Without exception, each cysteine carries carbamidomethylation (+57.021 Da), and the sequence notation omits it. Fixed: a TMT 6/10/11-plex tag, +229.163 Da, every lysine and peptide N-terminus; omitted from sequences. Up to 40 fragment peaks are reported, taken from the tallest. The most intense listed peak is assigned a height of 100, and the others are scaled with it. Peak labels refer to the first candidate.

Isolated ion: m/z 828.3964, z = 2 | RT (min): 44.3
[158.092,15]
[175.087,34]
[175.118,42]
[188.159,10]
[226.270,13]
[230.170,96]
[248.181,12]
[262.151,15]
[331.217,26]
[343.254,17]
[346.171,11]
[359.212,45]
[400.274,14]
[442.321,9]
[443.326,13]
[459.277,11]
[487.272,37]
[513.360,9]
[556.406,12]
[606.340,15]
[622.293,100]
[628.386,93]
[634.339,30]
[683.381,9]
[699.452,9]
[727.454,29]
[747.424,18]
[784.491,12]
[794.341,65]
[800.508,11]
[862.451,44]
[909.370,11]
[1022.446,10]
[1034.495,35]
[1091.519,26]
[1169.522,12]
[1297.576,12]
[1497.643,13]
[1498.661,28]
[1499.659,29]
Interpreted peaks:
158.09,y1-NH3
175.12,y1
230.17,intact tag
262.15,y2
331.22,a1
346.17,y3-NH3
359.21,b1
459.28,a2
487.27,b2
606.34,a3
622.29,y5
634.34,b3
747.42,b4
794.34,y7
862.45,b5
909.37,y8
1022.45,y9
1034.50,b7
1091.52,b8
1169.52,y10
1297.58,y11
ID: EQFLDGDGW(ox)TSR, medium
Neutral mass: 1654.778 Da

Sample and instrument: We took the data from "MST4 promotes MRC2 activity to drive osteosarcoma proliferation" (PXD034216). Sample organism: Homo sapiens. Conditions of this sample: strain: SaOS-2; material: osteosarcoma cells; tmt mix: MST4 overexpression and empty vector control, three replicates each. Digested with trypsin. For these measurements the instrument was Orbitrap Fusion and fragmentation was done by HCD.